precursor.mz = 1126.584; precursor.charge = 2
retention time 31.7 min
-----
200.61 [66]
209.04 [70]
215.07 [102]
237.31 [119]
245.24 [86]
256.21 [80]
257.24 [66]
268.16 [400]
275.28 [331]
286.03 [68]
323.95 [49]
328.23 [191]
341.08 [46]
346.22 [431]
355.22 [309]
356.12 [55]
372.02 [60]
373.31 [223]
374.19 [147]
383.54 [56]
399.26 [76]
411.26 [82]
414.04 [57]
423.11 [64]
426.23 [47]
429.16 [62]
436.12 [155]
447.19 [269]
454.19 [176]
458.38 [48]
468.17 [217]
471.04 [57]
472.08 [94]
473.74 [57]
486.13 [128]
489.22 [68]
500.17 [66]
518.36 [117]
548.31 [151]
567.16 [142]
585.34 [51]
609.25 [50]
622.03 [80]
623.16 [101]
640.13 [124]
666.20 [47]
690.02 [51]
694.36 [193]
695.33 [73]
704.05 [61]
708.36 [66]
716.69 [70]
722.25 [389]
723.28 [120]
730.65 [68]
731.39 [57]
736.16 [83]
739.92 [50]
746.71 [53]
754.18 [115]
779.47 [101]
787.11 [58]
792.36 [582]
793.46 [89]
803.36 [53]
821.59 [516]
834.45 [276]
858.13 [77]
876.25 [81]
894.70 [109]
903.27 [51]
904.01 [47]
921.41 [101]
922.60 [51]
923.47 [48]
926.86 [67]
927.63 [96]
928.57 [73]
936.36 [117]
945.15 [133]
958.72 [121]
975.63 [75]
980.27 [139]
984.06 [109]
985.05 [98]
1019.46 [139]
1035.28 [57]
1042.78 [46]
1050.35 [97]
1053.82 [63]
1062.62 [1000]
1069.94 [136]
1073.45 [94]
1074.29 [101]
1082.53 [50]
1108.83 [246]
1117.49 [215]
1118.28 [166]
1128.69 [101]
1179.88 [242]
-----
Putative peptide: ITALSVHVHDEEEPFTTAKK [99%]
Modified residues: none | Molecular formula: C100H158N26O33 | Theoretical neutral mass: 2251.1485 Da | Explained intensity: 44% | Organism: Bacillus subtilis
Fragment annotation: 215.07 (b2) | 268.16 (b3-H2O) | 275.28 (y2) | 286.03 (b3) | 328.23 (y3-H2O) | 346.22 (y3) | 399.26 (b4) | 429.16 (y4-H2O) | 447.19 (y4) | 458.38 (a5) | 468.17 (b5-H2O) | 486.13 (b5) | 548.31 (y5) | 585.34 (b6) | 694.36 (a7) | 722.25 (b7) | 723.28 (b7 iso1) | 792.36 (y7) | 803.36 (b8-H2O) | 821.59 (b8) | 834.45 (y14++) | 921.41 (y8) | 922.60 (y8 iso1) | 927.63 (y16++) | 958.72 (b9) | 984.06 (y17++) | 1019.46 (y18++) | 1050.35 (y9) | 1073.45 (b10) | 1117.49 (precursor-H2O++)

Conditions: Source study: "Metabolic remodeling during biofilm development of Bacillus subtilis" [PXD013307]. This one is from Bacillus subtilis subsp. subtilis NCIB 3610 = ATCC 6051 = DSM 10. Digested with trypsin. Fragmentation: HCD. Low-resolution MS/MS; allow 0.5 m/z on fragment masses.